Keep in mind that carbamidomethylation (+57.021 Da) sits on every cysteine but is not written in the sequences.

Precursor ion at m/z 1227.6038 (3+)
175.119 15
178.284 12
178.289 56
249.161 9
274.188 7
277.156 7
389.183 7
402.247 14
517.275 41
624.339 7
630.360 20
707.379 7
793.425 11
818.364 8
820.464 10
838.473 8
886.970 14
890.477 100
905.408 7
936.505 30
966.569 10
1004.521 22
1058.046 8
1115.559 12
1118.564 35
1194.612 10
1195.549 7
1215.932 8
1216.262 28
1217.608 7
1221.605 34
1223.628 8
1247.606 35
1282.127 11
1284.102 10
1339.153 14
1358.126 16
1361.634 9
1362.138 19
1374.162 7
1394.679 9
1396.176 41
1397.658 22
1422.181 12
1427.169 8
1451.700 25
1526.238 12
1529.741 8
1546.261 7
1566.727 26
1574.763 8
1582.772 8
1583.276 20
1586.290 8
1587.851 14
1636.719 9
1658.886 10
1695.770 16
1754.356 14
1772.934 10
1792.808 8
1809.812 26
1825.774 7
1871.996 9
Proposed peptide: YLSFLTLKPTM[+15.9949]YIANVNEDGFENNPYLDQVR, 99%
PTMs: oxidation on M11; Monoisotopic mass: 3679.7868 Da; Mass error: +0.7 ppm; Explained intensity: 72%; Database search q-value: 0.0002; Observed mass: 3679.790 Da; Residues the ladder does not order: Y1-L2, S3-L5, T6-L7, P9-I13
Labelled peaks:
175.119 15 y1
178.284 12 ?
178.289 56 ?
249.161 9 a2
274.188 7 y2
277.156 7 b2
389.183 7 ?
402.247 14 y3
517.275 41 y4
624.339 7 b5
630.360 20 y5
707.379 7 b6-H2O
793.425 11 y6
818.364 8 ?
820.464 10 b7-H2O
838.473 8 b7
886.970 14 b15++
890.477 100 y7
905.408 7 y15++
936.505 30 b16++
966.569 10 b8
1004.521 22 y8
1058.046 8 b18++
1115.559 12 b19++
1118.564 35 y9
1194.612 10 ?
1195.549 7 ?
1215.932 8 ?
1216.262 28 ?
1217.608 7 b21++
1221.605 34 parent-H2O+++
1223.628 8 ?
1247.606 35 y10
1282.127 11 b22++
1284.102 10 ?
1339.153 14 b23++
1358.126 16 y23++
1361.634 9 ?
1362.138 19 ?
1374.162 7 ?
1394.679 9 y11
1396.176 41 b24++
1397.658 22 ?
1422.181 12 y24++
1427.169 8 ?
1451.700 25 y12
1526.238 12 b26++
1529.741 8 ?
1546.261 7 ?
1566.727 26 y13
1574.763 8 ?
1582.772 8 b27++
1583.276 20 b27++ iso1
1586.290 8 ?
1587.851 14 b13
1636.719 9 ?
1658.886 10 b14
1695.770 16 y14
1754.356 14 ?
1772.934 10 b15
1792.808 8 ?
1809.812 26 y15
1825.774 7 ?
1871.996 9 b16

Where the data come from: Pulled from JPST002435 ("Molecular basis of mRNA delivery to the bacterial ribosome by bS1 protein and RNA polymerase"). Species: Escherichia coli. Sample details: fraction: peptide SEC fraction 6. The protease used was trypsin. Mass spectrometer: Orbitrap Fusion Lumos. Fragmentation method: HCD.